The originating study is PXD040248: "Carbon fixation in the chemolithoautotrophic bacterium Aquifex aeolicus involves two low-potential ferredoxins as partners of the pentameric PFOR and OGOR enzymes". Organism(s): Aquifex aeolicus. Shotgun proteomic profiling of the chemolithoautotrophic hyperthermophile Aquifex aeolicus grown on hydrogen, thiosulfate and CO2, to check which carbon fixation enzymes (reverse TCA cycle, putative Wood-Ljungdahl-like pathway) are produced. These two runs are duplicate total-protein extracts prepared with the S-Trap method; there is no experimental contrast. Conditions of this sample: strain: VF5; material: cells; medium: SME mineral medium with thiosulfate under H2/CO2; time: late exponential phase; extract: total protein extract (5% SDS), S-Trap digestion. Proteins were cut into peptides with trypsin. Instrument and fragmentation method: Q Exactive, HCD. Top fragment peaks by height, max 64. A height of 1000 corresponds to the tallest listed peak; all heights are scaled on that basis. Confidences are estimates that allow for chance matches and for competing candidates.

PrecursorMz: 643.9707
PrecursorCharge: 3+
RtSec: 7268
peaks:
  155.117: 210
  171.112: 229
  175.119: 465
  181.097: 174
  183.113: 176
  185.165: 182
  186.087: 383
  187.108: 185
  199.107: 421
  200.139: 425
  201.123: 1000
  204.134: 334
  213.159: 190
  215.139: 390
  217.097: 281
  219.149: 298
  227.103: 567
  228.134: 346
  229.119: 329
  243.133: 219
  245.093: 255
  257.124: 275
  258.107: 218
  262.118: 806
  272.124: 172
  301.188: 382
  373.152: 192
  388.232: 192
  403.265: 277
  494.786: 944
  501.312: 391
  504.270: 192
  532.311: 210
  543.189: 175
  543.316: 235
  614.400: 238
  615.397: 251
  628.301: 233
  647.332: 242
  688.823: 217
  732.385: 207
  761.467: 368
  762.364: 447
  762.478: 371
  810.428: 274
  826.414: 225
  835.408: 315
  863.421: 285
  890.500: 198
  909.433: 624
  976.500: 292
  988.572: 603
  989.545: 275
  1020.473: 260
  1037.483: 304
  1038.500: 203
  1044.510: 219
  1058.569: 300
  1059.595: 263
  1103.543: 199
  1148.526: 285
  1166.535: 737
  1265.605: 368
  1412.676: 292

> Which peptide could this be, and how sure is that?
FNAGQFVEQFDDEGAKK
Reliability: firm

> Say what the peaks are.
245.093 [b2-NH3], 257.124 [internal AGQ], 258.107 [internal EGA], 262.118 [b2], 373.152 [b4-NH3], 403.265 [y4], 532.311 [y5], 647.332 [y6], 762.364 [y7], 909.433 [y8], 1020.473 [y9-NH3], 1037.483 [y9], 1148.526 [y10-H2O], 1166.535 [y10], 1265.605 [y11], 1412.676 [y12]

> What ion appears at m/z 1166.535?
m/z 1166.535 corresponds to y10, i.e. the last 10 residues (EQFDDEGAKK), charge 1+.

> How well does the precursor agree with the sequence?
Calculation gives m/z 643.9708, hence an error of -0.1 ppm.

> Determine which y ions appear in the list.
y4, y5, y6, y7, y8, y9, y10, y11 and y12.

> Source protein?
Hydrogenase small subunit (mbhS1, O66894), residues 238 to 254.